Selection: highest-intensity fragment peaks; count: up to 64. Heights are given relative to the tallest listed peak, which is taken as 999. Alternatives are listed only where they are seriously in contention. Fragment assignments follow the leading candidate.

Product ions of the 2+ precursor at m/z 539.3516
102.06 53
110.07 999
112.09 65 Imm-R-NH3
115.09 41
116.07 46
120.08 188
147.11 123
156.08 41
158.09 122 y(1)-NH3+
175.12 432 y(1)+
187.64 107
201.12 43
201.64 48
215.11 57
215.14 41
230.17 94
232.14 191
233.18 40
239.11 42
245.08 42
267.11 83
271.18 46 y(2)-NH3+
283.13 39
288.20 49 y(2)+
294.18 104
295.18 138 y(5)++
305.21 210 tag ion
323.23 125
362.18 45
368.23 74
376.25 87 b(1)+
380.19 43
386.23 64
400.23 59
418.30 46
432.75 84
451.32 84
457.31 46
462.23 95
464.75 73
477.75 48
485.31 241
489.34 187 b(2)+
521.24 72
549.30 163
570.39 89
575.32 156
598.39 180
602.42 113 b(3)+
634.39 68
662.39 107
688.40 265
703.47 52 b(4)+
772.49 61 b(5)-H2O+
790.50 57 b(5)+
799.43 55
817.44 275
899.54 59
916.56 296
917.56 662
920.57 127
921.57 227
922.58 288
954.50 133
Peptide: (+304.21)-ALITSIR
Confidence in the match: 98%
Modifications: a TMTpro tag on the N-terminus
Formula: C42[13C]7H89N11[15N]2O13
Mass error: +0.8 ppm
Backbone bonds with an ion: 6 of 6
From protein: Beta-1,4 N-acetylgalactosaminyltransferase 1 (B4GALNT1, Q00973)
Location: 294-300
Organism: Homo sapiens
Residues whose order the peaks leave open: none

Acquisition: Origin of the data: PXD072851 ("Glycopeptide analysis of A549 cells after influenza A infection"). The sample: organism: Homo sapiens; influenza A virus; strain: A549; material: cells; fraction: F13. The proteins underwent trypsin digestion. Fragmentation: HCD.